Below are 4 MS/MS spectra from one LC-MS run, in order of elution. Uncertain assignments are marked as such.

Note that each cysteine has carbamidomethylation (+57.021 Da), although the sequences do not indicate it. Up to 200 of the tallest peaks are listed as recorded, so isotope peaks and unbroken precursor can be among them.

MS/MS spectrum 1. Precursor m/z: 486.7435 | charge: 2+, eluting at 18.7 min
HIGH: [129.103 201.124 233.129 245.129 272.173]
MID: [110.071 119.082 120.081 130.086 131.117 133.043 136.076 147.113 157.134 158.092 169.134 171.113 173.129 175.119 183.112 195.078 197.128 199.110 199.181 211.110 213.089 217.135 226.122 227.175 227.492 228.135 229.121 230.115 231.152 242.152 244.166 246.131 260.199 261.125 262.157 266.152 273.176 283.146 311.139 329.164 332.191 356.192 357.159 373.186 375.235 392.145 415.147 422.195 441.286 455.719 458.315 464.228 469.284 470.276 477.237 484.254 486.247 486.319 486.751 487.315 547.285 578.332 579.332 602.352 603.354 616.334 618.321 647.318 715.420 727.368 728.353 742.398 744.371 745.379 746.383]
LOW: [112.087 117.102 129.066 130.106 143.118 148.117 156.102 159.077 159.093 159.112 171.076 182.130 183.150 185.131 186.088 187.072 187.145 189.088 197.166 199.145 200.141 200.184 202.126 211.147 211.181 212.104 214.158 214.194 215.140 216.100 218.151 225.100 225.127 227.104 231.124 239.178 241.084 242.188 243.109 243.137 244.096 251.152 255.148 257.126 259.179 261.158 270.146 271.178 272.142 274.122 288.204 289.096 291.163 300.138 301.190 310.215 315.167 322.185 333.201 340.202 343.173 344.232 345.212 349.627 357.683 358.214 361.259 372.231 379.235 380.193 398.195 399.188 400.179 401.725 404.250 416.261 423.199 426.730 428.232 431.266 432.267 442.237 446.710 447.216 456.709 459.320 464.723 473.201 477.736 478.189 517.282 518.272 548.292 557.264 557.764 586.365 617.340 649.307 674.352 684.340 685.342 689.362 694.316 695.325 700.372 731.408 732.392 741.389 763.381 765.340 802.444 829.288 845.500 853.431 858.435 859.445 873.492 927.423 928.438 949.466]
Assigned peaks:
175.119  y(1)
272.173  y(2)
484.254  y(4)
647.318  y(5)
744.371  y(6)
229.121  b(2)
158.092  y(1)-NH3
255.148  y(2)-NH3
211.110  b(2)-H2O
201.124  a(2)
112.087  immonium R-NH3
136.076  immonium Y
202.126  a(2) iso1
273.176  y(2) iso1
Proposed peptides:
- EVPYPDPR, probability 70%
- something else, probability 30%

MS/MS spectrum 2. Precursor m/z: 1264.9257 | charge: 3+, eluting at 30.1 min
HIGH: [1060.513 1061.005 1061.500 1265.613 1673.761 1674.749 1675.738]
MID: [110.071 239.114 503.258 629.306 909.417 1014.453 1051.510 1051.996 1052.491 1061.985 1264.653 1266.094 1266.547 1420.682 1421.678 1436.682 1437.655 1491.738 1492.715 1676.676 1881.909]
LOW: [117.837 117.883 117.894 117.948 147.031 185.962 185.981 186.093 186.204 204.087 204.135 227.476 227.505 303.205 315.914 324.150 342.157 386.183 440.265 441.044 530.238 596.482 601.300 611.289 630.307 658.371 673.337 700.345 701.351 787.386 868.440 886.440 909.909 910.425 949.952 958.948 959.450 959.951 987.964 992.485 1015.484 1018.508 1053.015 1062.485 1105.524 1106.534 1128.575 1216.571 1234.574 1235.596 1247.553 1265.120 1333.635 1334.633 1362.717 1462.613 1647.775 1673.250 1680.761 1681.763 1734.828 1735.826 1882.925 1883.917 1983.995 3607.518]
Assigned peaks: nothing assigned
Proposed peptides: unidentified

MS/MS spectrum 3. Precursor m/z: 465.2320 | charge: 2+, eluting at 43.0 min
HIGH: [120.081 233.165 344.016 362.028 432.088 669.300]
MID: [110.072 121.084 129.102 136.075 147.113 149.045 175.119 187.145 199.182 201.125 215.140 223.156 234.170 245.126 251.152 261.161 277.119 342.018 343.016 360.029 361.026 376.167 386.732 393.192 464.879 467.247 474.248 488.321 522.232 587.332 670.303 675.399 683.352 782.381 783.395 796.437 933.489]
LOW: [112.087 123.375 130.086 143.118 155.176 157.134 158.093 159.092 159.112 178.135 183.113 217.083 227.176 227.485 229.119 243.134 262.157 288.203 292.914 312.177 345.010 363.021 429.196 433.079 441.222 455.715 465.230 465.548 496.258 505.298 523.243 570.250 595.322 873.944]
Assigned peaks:
175.119  y(1)
393.192  y(3)
522.232  y(4)
669.300  y(5)
782.381  y(6)
261.161  b(2)
158.093  y(1)-NH3
245.126  y(2)-NH3
376.167  y(3)-NH3
233.165  a(2)
465.230  prec^2
277.119  int(FE)
112.087  immonium R-NH3
120.081  immonium F
121.084  immonium F iso1
234.170  a(2) iso1
670.303  y(5) iso1
Proposed peptides:
- FLFEMSR, probability 80%
- something else, probability 20%

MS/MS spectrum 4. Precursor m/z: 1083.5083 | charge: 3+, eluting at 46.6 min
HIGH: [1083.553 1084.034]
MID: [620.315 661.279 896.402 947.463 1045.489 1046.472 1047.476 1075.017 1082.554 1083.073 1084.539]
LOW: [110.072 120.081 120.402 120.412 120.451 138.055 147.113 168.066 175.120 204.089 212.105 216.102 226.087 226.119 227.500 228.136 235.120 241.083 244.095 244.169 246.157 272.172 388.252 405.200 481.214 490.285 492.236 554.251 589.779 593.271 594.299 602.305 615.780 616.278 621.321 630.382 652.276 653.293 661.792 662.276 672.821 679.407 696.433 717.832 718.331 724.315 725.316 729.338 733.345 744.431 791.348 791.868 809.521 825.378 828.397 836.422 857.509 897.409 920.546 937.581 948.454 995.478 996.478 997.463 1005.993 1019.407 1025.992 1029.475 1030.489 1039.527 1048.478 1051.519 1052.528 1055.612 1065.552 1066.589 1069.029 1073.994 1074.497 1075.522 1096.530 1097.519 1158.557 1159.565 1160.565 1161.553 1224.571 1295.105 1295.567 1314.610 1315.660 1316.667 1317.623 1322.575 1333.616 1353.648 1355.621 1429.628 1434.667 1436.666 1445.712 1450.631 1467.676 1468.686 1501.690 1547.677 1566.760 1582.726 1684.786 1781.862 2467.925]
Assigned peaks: nothing assigned
Proposed peptides: unassigned

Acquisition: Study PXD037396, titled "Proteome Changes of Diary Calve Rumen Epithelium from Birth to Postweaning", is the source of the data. The biological source of the sample is Bos taurus. Sample conditions: strain: Holstein; material: rumen epithelium. The digestion used trypsin. The measurements used Q Exactive HF as the mass spectrometer and HCD for fragmentation.